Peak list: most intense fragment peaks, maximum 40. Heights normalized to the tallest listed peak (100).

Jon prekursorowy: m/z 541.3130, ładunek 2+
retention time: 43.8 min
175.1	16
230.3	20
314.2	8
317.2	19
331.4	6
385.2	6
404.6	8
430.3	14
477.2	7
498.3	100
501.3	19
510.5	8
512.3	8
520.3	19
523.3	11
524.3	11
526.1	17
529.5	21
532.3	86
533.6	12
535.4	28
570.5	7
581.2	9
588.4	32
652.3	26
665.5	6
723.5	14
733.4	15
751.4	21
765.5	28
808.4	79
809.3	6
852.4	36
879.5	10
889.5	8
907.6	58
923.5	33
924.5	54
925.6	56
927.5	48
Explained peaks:
175.1,y1 +R
331.4,y3 +GV
581.2,y5 +SY
652.3,y6 +A
765.5,y7 +L
317.2,b1 +[TMT6plex]-S
430.3,b2 +L
501.3,b3 +A
588.4,b4 +S
751.4,b5 +Y
808.4,b6 +G
907.6,b7 +V
314.2,y3-NH3
477.2,y4-NH3
570.5,b4-H2O
733.4,b5-H2O
889.5,b7-H2O
723.5,a5
879.5,a7
532.3,precursor-H2O^2+
809.3,b6 iso1
Proposed peptides: {"[TMT6plex]-SLASYGVR": "99%"}
Mods: a TMT 6/10/11-plex tag on the N-terminus; Calculated mass: 1080.6130 Da; Bond coverage: 7 of 7; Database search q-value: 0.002; Taxon: Homo sapiens

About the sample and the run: The material is from Homo sapiens. Sample details: fraction: 5. The digesting enzyme was trypsin. Fragmentation: CID; instrument: Orbitrap Fusion Lumos. MS2 resolution: low (0.5 m/z tolerance).